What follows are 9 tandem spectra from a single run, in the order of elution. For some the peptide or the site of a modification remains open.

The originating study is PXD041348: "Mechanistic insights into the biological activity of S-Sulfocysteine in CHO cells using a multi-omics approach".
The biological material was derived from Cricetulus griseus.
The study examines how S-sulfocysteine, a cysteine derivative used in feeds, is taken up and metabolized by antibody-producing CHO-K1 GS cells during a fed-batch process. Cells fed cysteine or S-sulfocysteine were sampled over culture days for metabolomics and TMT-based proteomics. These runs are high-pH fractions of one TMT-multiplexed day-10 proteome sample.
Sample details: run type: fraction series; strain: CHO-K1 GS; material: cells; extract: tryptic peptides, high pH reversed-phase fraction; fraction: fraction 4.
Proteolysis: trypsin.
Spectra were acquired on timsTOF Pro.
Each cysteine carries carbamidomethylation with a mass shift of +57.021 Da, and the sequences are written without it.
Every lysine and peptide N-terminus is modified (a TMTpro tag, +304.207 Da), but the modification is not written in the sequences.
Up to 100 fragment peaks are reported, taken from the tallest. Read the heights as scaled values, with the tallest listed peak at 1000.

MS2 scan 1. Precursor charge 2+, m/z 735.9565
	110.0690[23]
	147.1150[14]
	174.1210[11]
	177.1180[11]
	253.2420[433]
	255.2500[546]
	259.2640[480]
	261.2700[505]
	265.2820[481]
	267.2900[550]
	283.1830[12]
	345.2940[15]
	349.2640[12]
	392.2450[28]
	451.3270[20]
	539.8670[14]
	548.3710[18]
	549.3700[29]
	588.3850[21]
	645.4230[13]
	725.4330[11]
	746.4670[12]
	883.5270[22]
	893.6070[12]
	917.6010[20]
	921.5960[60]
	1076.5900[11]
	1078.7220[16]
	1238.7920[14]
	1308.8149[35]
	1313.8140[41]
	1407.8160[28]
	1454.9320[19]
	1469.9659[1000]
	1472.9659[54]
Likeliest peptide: LLNTHHK, 0.90
Formula: C54[13C]14H113N15[15N]4O16; Backbone bonds with an ion: 3 of 6; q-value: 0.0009
What each peak is: {"immonium H": 110.07, "b5": 883.53, "y2": 588.39, "b3": 645.42, "b4": 746.47, "y3": 725.43}

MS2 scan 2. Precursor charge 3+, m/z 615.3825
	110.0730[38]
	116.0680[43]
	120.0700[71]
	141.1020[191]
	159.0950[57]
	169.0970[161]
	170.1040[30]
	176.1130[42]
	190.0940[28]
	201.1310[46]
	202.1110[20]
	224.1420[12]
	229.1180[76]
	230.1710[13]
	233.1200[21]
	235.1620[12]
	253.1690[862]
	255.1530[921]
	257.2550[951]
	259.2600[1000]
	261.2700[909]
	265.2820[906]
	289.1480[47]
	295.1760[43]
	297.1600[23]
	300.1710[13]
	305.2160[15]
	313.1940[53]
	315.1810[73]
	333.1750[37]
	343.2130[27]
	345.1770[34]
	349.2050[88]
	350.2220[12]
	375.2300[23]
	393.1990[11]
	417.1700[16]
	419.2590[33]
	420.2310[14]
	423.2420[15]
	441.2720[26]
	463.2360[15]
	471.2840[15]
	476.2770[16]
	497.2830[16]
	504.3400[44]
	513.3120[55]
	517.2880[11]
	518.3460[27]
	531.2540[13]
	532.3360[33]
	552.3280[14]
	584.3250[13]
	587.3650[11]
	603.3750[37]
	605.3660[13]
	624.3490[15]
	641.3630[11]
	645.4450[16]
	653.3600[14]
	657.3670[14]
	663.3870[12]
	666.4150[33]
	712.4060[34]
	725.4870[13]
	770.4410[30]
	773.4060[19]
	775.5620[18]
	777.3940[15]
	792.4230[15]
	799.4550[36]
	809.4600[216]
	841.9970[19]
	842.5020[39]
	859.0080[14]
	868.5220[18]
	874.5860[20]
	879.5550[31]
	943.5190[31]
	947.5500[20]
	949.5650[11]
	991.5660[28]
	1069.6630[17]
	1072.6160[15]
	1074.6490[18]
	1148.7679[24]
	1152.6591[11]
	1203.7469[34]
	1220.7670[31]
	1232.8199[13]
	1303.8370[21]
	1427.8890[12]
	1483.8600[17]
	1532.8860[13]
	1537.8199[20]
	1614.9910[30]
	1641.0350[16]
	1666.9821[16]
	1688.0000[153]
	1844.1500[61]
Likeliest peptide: NIAKPAQPALGR, 0.90
Formula: C70[13C]14H144N20[15N]4O21; Backbone bonds with an ion: 7 of 11; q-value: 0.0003; Protein's organism: Cricetulus griseus
What each peak is: {"y8": 809.46, "y5": 513.31, "a2": 504.34, "b3": 603.38, "y7": 712.41, "b6": 1203.75, "b1": 419.26, "b2": 532.34, "b7(2+)": 666.42, "b4(2+)": 518.35, "y8-NH3": 792.42, "y6-NH3": 624.35, "y6": 641.36}

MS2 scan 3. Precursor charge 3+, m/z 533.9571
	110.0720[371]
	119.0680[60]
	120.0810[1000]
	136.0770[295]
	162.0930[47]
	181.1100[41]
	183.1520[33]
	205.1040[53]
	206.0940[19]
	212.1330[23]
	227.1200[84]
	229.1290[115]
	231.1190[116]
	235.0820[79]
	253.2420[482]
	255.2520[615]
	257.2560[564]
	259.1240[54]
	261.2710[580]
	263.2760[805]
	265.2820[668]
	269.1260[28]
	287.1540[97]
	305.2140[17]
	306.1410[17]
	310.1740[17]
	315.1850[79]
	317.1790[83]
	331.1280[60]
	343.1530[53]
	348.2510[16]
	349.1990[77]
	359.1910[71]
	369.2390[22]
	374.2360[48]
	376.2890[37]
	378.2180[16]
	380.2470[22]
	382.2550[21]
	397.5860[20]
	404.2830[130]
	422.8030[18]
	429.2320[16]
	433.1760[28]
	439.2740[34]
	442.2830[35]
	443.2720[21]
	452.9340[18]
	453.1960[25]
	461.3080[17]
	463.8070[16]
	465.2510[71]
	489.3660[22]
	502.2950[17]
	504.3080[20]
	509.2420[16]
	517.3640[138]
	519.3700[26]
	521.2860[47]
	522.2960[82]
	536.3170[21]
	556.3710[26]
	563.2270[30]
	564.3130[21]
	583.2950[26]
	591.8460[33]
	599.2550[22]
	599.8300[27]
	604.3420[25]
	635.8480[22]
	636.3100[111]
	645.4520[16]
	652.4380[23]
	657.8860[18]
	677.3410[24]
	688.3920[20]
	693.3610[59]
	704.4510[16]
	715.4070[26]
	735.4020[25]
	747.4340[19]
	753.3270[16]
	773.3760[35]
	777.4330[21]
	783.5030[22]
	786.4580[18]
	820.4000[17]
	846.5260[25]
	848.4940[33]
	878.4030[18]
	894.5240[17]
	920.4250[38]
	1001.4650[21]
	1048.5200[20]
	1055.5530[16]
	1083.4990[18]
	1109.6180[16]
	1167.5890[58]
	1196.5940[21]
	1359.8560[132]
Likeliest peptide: VIYFHDAFQR, 0.95
Formula: C70[13C]7H111N17[15N]2O18; Backbone bonds with an ion: 6 of 9; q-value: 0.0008
What each peak is: {"immonium F": 120.08, "immonium H": 110.07, "immonium Y": 136.08, "b2": 517.36, "b1": 404.28, "y5": 636.31, "y4": 521.29, "y7": 920.43, "a1": 376.29, "y6": 773.38, "YFHD internal": 563.23, "a3": 652.44, "a2": 489.37, "y9": 1196.59, "y8": 1083.50, "whole tag": 305.21}

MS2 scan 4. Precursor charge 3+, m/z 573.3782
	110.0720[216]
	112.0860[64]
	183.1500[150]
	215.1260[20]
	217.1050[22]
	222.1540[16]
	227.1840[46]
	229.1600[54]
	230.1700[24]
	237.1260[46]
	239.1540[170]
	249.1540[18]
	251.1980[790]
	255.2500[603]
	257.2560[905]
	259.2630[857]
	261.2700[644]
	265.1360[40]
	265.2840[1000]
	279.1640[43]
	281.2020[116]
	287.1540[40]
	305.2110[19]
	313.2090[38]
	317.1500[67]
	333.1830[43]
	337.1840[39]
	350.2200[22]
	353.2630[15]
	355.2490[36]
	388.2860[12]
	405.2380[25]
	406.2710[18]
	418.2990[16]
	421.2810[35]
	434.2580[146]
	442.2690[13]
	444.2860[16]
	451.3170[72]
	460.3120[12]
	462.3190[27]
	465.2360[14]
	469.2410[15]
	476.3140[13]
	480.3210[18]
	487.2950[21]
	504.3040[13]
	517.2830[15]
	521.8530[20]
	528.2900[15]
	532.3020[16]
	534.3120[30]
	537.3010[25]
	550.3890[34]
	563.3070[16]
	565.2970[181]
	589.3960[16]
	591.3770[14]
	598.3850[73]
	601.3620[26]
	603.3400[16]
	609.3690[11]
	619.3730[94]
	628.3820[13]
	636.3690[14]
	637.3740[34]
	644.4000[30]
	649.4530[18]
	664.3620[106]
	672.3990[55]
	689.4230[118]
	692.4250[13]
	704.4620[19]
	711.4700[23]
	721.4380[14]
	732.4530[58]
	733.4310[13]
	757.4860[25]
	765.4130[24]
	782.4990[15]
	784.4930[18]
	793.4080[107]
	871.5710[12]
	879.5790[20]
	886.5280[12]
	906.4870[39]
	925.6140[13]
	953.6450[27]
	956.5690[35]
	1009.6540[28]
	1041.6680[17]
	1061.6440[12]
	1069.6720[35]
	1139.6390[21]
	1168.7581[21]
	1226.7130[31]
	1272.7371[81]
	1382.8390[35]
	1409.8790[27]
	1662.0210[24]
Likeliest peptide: RLDPLGIVVK, 0.90
Formula: C67[13C]14H142N16[15N]4O19; Backbone bonds with an ion: 5 of 9; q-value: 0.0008
What each peak is: {"b3": 689.42, "y1": 451.32, "immonium R-NH3": 112.09, "b3-NH3": 672.40, "b6": 956.57, "b7": 1069.67, "y2": 550.39, "b8": 1168.76, "whole tag": 305.21, "y3": 649.45, "a7": 1041.67}
Likely also present: EMVELPLRHPALFK, 4+, precursor 572.84. Ions: b2 565.30, y2 598.39, b3 664.36, y3 711.47, b4 793.41, b5 906.49

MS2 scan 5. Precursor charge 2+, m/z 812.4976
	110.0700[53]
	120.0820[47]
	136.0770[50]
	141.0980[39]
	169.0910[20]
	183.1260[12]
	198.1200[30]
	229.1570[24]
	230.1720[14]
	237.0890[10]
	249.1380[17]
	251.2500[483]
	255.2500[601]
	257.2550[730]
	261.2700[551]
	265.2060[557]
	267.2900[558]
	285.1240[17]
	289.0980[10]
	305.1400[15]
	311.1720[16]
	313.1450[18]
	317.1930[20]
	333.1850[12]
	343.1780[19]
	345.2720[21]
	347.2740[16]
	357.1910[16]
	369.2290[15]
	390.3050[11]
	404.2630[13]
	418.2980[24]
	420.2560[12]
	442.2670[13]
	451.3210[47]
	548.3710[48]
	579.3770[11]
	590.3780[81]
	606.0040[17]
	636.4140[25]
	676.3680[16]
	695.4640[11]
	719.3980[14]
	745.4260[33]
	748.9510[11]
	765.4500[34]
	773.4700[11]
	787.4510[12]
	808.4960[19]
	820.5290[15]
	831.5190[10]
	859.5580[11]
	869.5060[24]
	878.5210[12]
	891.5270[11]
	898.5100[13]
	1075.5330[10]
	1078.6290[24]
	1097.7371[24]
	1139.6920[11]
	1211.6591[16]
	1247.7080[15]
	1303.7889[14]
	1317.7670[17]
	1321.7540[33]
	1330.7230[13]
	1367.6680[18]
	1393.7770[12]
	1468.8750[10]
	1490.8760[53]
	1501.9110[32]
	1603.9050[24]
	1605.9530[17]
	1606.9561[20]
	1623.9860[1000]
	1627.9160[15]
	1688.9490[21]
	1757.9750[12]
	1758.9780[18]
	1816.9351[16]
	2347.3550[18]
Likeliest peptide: LQSLLEGQK, 0.90
Formula: C60[13C]14H128N14[15N]4O21; Backbone bonds with an ion: 6 of 8; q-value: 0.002
What each peak is: {"precursor": 1623.99, "y1": 451.32, "y4": 765.45, "y7": 1078.63, "b1": 418.30, "y5": 878.52, "y2": 579.38, "b5": 859.56, "a1": 390.31}

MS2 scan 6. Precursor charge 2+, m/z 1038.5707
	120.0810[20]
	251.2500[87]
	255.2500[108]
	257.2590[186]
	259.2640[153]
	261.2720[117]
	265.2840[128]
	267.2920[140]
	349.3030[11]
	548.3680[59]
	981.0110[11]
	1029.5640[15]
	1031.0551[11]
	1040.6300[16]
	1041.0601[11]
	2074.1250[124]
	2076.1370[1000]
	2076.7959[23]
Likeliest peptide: GFTASCPVSAFVPK, 0.60; alternatively none of these, 0.40
What each peak is: {"precursor": 2076.14, "y2": 548.37, "immonium F": 120.08, "precursor-H2O(2+)": 1029.56}

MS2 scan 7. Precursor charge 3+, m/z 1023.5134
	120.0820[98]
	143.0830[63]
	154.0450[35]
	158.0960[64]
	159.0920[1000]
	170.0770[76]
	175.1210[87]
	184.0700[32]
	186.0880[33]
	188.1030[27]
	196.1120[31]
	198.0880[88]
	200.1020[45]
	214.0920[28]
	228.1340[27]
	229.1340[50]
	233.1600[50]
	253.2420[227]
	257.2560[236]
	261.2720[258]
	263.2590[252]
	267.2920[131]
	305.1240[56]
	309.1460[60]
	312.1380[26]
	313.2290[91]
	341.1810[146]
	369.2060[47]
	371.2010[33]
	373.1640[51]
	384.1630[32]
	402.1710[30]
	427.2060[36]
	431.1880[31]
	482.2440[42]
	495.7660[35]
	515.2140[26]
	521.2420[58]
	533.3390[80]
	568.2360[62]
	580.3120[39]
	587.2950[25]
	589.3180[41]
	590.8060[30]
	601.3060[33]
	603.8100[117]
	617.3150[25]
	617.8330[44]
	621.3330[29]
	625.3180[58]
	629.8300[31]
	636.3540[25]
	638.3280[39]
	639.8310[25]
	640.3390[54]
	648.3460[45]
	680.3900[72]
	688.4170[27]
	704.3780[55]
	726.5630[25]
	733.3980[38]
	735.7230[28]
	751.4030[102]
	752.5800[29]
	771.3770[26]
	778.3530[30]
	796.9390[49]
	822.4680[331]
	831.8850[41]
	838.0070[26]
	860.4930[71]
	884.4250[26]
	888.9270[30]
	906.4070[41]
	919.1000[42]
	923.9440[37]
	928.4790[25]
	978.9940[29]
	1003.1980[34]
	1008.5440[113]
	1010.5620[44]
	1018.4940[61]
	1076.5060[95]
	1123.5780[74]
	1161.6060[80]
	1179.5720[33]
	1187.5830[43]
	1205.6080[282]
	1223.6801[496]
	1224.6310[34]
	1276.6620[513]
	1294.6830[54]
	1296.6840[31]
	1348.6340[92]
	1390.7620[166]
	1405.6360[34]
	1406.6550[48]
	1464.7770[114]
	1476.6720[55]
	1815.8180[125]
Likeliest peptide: LDFAAWNTAIGGAAGGGGTGLQEQQMSR, 0.90
Formula: C125[13C]7H207N37[15N]2O43S; Backbone bonds with an ion: 13 of 27; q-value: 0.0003; Protein's organism: Cricetulus griseus
What each peak is: {"immonium W": 159.09, "b9-H2O": 1276.66, "b5": 822.47, "b8-H2O": 1205.61, "b11": 1464.78, "b6": 1008.54, "immonium F": 120.08, "y9": 1076.51, "y13": 1348.63, "y1": 175.12, "b3": 680.39, "y4": 521.24, "y15": 1476.67, "b9": 1294.68, "GAA internal": 200.10, "y7": 906.41, "y14": 1405.64, "GGA internal": 186.09, "y6": 778.35, "IGG internal": 228.13}

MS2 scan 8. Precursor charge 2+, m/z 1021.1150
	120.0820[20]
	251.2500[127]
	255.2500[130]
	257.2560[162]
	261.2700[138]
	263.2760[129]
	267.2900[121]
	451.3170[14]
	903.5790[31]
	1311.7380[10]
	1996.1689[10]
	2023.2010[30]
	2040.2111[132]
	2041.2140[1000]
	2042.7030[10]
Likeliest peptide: VNTSAFLTPLELK, 0.60; alternatively none of these, 0.40
What each peak is: {"precursor": 2041.21, "y5": 903.58, "immonium F": 120.08, "y1": 451.32}

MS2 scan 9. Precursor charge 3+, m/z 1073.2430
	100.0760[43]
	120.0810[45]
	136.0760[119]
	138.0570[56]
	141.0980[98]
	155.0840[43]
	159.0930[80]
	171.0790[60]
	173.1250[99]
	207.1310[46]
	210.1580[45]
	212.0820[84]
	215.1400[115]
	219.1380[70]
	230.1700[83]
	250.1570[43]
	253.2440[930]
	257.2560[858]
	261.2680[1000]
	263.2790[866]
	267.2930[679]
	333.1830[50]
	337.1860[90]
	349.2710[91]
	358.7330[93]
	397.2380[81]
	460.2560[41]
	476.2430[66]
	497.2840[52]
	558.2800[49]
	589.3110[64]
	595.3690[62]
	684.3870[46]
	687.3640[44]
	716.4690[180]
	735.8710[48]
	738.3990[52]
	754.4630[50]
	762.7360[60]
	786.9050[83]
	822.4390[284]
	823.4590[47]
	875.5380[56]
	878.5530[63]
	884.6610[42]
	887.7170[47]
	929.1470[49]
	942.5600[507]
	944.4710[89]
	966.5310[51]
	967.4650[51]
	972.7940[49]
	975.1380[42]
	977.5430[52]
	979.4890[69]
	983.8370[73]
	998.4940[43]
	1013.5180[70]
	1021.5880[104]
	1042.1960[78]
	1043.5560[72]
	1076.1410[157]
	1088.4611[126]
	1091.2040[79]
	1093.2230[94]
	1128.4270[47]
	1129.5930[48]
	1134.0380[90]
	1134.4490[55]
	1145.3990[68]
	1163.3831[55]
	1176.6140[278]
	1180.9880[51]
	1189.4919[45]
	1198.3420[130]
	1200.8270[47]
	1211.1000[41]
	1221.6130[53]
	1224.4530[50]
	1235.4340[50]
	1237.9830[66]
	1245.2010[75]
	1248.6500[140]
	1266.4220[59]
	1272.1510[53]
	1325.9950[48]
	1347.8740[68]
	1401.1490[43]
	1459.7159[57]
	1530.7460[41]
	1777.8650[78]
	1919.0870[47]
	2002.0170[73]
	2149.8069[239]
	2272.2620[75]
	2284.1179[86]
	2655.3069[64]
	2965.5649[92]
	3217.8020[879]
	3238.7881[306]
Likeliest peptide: CMLLPWAPADLLDLSSSTPEPPAK, 0.90
Formula: C133[13C]14H235N29[15N]4O42S2; Backbone bonds with an ion: 6 of 23; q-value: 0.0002; Protein's organism: Cricetulus griseus
What each peak is: {"y6": 942.56, "b4": 822.44, "b7": 1176.61, "y4": 716.47, "y4(2+)": 358.73, "immonium W": 159.09, "b10": 1459.72, "y13(2+)": 823.46}